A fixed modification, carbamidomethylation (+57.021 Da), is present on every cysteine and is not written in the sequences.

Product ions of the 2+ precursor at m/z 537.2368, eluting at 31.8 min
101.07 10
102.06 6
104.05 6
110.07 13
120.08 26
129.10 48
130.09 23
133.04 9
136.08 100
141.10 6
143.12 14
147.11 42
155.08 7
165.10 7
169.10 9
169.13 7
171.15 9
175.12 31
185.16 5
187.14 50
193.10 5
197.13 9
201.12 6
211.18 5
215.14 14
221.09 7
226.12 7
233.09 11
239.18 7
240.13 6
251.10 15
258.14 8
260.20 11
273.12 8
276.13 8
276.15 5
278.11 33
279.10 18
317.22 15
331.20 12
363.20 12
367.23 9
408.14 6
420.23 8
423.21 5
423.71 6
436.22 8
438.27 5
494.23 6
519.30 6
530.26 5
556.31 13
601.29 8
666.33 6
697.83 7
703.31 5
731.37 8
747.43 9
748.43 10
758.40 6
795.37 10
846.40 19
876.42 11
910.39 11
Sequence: YDEM[+15.9949]VAAMK
Confidence: 85%
Competing matches: YDEMVAAM[+15.9949]K, 10%
Localization is not certain.
Mods: oxidation on M4; Molecular formula: C45H72N10O16S2; Intensity explained: 40%; Bond coverage: 6 of 8
Ions assigned (top candidate): 102.06: imm. E, 104.05: imm. M, 129.10: y1-H2O, 130.09: y1-NH3, 136.08: imm. Y, 147.11: y1, 251.10: a2, 279.10: b2, 408.14: b3, 420.23: y4, 519.30: y5, 666.33: y6, 731.37: y7-CH4SO, 795.37: y7, 846.40: y8-CH4SO, 910.39: y8

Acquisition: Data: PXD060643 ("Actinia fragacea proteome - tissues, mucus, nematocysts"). Sample organism: Actinia fragacea. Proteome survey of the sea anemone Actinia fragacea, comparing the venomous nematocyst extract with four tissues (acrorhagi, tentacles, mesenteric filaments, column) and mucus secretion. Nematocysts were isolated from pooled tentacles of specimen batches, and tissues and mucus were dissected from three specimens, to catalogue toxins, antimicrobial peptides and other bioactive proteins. Sample details: material: nematocysts; extract: SDT buffer protein extract, trypsin digest. The peptides come from proteins digested with trypsin. The peptides were measured on Q Exactive HF.